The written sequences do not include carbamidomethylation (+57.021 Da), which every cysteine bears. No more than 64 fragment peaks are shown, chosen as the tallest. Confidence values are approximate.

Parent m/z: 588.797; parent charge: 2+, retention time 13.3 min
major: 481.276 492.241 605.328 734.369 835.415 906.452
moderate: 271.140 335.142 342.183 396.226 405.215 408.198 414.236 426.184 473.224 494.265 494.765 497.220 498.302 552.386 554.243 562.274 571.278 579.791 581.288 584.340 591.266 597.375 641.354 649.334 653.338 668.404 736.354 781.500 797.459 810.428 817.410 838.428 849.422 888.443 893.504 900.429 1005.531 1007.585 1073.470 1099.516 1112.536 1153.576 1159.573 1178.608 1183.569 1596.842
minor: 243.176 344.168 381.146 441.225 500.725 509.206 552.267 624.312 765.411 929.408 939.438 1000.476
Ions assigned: 405.215 y3, 492.241 y4, 605.328 y5, 734.369 y6, 835.415 y7, 906.452 y8, 1005.531 y9, 271.140 b3, 342.183 b4, 817.410 y7-H2O, 888.443 y8-H2O, 494.265 y9-H2O(2+), 579.791 p-H2O(2+)
Assignment: GNVATEISTER
Chance of being right: 0.99
Modified residues: none; Calculated monoisotopic mass: 1175.5782 Da; Share of listed intensity explained: 45%; Cleavages seen: 7 of 10; Neutral mass: 1175.579 Da; Order not shown by the fragments: G1-N2, T9-R11

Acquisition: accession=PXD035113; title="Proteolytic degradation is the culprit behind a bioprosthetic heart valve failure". Material from Homo sapiens was analysed. Leaflet tissue homogenised in T-PER with protease inhibitors, acetone precipitation, urea, DTT/iodoacetamide, trypsin digestion, C18 ZipTip desalting; nanoUHPLC C18 (Bruker Fifteen column), timsTOF Pro DDA-PASEF, positive mode. The sample was digested using trypsin.